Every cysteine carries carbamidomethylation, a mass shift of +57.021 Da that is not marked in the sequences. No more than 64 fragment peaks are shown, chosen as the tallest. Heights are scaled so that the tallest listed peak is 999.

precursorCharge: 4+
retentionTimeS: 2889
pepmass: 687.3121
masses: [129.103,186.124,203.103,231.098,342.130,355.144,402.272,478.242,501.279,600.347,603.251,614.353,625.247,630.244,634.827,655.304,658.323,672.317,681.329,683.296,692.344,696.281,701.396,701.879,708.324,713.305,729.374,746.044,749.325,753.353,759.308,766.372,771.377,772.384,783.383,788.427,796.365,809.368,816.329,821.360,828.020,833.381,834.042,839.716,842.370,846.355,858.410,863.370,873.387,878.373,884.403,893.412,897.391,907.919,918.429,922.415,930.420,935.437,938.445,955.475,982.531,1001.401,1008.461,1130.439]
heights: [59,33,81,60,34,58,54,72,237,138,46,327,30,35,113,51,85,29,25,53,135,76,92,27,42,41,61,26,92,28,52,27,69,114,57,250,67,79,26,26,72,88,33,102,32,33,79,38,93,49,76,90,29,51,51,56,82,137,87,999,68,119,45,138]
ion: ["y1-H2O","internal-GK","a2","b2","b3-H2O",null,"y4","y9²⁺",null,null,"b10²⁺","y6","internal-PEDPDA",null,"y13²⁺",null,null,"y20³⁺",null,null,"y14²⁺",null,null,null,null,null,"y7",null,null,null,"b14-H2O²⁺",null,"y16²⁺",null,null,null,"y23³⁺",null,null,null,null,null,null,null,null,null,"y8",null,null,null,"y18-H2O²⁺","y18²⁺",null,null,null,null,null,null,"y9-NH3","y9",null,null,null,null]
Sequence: TEENEETKEDGTN(deam)GAGKPEDPDAALK, probability 90%
Mods: deamidation on N13
Mass error: +3.4 ppm
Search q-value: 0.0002
Organism: Toxoplasma gondii

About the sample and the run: The study covers Homo sapiens and Toxoplasma gondii RH. The study tests whether the transcription factors AP2XII-1 and AP2XI-2 repress merozoite genes in Toxoplasma tachyzoites. Human fibroblasts were infected with an RH strain in which both factors carry auxin-inducible degrons. The cells were treated with indole-3-acetic acid for 24, 32 or 48 h or mock-treated, and whole-proteome changes were measured in three biological replicates per condition. Sample conditions: strain: RH AP2XII-1 mAID / AP2XI-2 mAID; material: infected human foreskin fibroblast cells; genotype: AP2XII-1 and AP2XI-2 conditional double knockdown (auxin-inducible degron); treatment: indole-3-acetic acid (AP2 depletion); time: 48 h; medium: DMEM with 10% fetal bovine serum. The protease used was trypsin. Mass spectrometer: Q Exactive HF.